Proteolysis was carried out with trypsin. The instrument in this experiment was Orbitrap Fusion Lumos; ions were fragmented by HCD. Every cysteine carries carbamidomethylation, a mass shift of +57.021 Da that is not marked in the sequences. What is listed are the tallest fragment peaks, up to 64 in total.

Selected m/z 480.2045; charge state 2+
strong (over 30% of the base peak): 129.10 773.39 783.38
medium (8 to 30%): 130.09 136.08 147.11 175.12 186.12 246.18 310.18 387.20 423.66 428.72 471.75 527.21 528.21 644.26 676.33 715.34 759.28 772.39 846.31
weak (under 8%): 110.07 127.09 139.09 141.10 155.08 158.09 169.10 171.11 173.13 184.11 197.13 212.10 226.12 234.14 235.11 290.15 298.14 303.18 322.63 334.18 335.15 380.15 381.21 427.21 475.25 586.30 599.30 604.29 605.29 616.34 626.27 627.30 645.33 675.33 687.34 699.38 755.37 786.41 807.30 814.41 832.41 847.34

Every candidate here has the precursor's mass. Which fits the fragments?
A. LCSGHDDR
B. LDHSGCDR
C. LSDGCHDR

Candidate C.

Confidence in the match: 99%
Peak annotations: 110.07 imm. H, 158.09 y1-NH3, 173.13 a2, 175.12 y1, 290.15 y2, 298.14 b3-H2O, 322.63 y5 2+, 380.15 y6 2+, 423.66 y7 2+, 427.21 y3, 644.26 y5, 759.28 y6, 846.31 y7
Probable co-eluting peptide: GKPAENDVK, charge 2, m/z 479.25; its peaks: 147.11 y1, 186.12 b2, 246.18 y2, 475.25 y4, 604.29 y5, 675.33 y6, 772.39 y7